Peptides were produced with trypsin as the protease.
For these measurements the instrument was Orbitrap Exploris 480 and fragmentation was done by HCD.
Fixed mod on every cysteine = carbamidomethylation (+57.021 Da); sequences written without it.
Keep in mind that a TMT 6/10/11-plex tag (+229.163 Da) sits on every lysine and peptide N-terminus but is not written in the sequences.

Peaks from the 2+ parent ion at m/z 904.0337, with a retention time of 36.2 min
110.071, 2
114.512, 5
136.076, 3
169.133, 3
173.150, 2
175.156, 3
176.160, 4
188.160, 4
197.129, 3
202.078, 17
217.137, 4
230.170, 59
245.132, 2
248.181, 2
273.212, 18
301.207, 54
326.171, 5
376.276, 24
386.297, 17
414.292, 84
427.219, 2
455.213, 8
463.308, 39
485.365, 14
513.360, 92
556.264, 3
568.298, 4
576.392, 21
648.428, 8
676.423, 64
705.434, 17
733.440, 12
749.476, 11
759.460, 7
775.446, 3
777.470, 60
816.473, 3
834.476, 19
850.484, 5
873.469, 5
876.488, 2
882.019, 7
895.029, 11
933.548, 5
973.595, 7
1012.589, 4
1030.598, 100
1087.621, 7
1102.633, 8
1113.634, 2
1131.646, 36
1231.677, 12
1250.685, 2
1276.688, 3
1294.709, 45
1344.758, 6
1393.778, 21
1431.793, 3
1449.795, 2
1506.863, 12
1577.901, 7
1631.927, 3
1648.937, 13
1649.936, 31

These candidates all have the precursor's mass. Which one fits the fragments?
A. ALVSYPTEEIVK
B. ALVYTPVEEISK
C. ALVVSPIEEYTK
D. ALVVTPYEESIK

Choice B (ALVYTPVEEISK).

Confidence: 0.99
Peak annotations:
1030.598,y7+
513.360,b3+
414.292,b2+
676.423,b4+
777.470,b5+
230.170,intact tag
301.207,b1+
1294.709,y9+
463.308,y2+
1131.646,y8+
376.276,y1+
576.392,y3+
1393.778,y10+
834.476,y5+
273.212,a1+
386.297,a2+
705.434,y4+
485.365,a3+
1506.863,y11+
1231.677,b9+
749.476,a5+
895.029,prec-H2O++
648.428,a4+
1102.633,b8+
455.213,internal PVEE
759.460,b5-H2O+
973.595,b7+
1344.758,b10+
326.171,internal PVE
933.548,y6+
1012.589,y7-H2O+
568.298,internal PVEEI
1431.793,b11+
169.133,internal PV-CO
1276.688,y9-H2O+
197.129,internal PV
816.473,y5-H2O+
136.076,imm Y
427.219,internal TPVE
1113.634,y8-H2O+